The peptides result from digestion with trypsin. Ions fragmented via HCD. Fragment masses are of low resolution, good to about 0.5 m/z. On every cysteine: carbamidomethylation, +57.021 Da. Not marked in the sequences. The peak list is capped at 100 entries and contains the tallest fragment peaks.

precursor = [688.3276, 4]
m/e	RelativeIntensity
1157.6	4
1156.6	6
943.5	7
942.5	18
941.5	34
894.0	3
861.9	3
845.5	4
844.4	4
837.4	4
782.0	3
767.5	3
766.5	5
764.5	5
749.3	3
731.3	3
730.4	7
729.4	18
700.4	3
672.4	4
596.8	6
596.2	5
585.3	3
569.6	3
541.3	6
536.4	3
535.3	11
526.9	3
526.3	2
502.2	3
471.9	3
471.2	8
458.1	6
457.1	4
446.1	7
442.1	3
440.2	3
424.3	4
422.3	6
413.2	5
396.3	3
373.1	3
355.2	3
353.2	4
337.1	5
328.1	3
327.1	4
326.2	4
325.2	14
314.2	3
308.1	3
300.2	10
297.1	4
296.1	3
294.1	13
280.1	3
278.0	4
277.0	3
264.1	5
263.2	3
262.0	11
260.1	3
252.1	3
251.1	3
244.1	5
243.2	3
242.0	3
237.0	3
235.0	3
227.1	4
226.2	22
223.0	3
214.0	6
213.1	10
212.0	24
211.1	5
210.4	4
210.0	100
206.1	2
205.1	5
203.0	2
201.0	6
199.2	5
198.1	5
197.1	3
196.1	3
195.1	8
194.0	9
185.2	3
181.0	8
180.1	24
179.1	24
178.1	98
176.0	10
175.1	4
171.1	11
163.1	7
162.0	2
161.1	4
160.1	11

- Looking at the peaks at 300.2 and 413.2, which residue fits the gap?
  The two peaks differ by 113.0; this matches leucine or isoleucine (L/I), residue mass 113.1.

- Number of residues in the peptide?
  It contains 24 residues.

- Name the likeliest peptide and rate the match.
  1. VAELQPQVVPQM(ox)EESQPDGHLCSR (near certain, 99%)

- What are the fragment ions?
  175.1 y1
262.0 y2
422.3 y3
535.3 y4
672.4 y5
729.4 y6
844.4 y7
941.5 y8
471.2 y8++
845.5 y14++
894.0 y15++
171.1 b2
300.2 b3
413.2 b4
541.3 b5
766.5 b7
244.1 y2-H2O
536.4 y4 M+1
730.4 y6 M+1
767.5 b7 M+1
942.5 y8 M+1

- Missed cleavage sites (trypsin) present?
  Count: 0.

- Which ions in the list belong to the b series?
  b2, b3, b4, b5 and b7.